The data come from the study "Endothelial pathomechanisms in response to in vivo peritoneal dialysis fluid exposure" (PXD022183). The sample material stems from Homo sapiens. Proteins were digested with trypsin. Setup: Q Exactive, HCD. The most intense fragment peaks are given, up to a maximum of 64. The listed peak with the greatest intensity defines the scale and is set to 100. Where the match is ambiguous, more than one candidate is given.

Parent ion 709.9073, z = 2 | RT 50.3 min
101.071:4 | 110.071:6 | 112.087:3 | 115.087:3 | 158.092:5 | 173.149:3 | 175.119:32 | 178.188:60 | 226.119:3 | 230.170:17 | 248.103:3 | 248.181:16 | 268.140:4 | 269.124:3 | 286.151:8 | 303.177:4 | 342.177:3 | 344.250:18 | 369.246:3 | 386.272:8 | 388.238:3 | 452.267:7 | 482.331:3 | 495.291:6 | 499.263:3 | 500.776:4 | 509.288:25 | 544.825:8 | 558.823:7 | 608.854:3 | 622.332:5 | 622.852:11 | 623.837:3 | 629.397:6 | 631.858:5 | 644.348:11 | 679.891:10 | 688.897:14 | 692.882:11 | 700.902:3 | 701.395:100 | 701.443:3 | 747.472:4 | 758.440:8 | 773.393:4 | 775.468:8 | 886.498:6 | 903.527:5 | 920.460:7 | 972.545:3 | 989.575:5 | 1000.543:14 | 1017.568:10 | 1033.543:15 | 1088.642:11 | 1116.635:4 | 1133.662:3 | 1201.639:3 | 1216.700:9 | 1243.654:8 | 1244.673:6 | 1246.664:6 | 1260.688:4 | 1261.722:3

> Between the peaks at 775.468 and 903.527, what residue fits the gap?
The spacing of 128.059 matches glutamine (Q), whose residue mass is 128.059.

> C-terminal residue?
Arginine [R].

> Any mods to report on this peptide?
Yes. Mods: a TMT 6/10/11-plex tag on the N-terminus.

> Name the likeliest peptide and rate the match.
[+229.1629]-RLFEQNVQR
Estimated probability: 99%

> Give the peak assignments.
101.071 [immonium Q]; 112.087 [immonium R-NH3]; 158.092 [y1-NH3]; 175.119 [y1]; 230.170 [intact tag]; 286.151 [y2-NH3]; 303.177 [y2]; 342.177 [internal QNV]; 386.272 [b1]; 388.238 [b4^2+]; 452.267 [b5^2+]; 482.331 [b2-NH3]; 499.263 [y4-NH3]; 500.776 [b6-NH3^2+]; 509.288 [b6^2+]; 558.823 [b7^2+]; 622.852 [b8^2+]; 629.397 [b3-NH3]; 644.348 [y5]; 700.902 [precursor-H2O^2+]; 701.395 [precursor-NH3^2+]; 747.472 [a4]; 758.440 [b4-NH3]; 773.393 [y6]; 775.468 [b4]; 886.498 [b5-NH3]; 903.527 [b5]; 920.460 [y7]; 989.575 [a6]; 1000.543 [b6-NH3]; 1017.568 [b6]; 1033.543 [y8]; 1088.642 [a7]; 1116.635 [b7]

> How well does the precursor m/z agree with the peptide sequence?
With a calculated m/z of 709.9069, the error comes to +0.5 ppm.

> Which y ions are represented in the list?
y1, y2, y5, y6, y7 and y8.